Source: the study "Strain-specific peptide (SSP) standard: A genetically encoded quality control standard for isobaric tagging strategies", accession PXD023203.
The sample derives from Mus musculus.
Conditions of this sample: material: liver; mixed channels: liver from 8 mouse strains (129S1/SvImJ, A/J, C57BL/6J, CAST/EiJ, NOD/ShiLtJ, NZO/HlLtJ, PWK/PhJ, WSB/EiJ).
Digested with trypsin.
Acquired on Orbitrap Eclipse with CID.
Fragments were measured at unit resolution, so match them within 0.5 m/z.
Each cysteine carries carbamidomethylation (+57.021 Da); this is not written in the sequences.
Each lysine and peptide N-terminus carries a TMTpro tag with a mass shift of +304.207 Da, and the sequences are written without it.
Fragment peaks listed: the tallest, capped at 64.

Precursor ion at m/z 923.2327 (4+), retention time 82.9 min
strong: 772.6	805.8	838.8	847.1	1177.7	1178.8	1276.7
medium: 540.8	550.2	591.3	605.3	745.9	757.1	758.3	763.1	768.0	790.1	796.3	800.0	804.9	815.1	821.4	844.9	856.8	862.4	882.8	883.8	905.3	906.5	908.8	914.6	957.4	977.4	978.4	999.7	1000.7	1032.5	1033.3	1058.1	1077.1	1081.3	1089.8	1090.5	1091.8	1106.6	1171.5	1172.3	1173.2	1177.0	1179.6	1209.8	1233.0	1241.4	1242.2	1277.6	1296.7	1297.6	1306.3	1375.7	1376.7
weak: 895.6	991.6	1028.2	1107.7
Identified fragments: {"591.3": "y5", "821.4": "y7", "977.4": "y9", "1106.6": "y10", "1177.7": "y11", "1276.7": "y12", "1375.7": "y13", "757.1": "y14(2+)", "999.7": "y19(2+)", "1241.4": "y24(2+)", "540.8": "b4(2+)", "1209.8": "b5", "605.3": "b5(2+)", "745.9": "b8(2+)", "847.1": "b10(2+)", "882.8": "b11(2+)", "1032.5": "b14(2+)", "1089.8": "b15(2+)", "772.6": "b16(3+)", "805.8": "b17(3+)", "838.8": "b18(3+)", "905.3": "b20(3+)", "957.4": "b22(3+)", "978.4": "y9 13C", "1107.7": "y10 13C", "1277.6": "y12 13C", "1376.7": "y13 13C"}
Best hit: KLTEEPLASDAANDNHVVAEGVTEESLSR
Match probability: 99%
Alternatives: none found
Modified residues: only the fixed ones
Elemental formula: C144[13C]14H259N39[15N]4O57
Precursor mass error: -0.7 ppm
Share of listed intensity explained: 56%
Taxon: Mus musculus
Measured neutral mass: 3688.902 Da
Order not fixed by the main ion series: K1-E4, P6-A8, S9-D10, A12-D14, G21-V22, T23-E24, E25-R29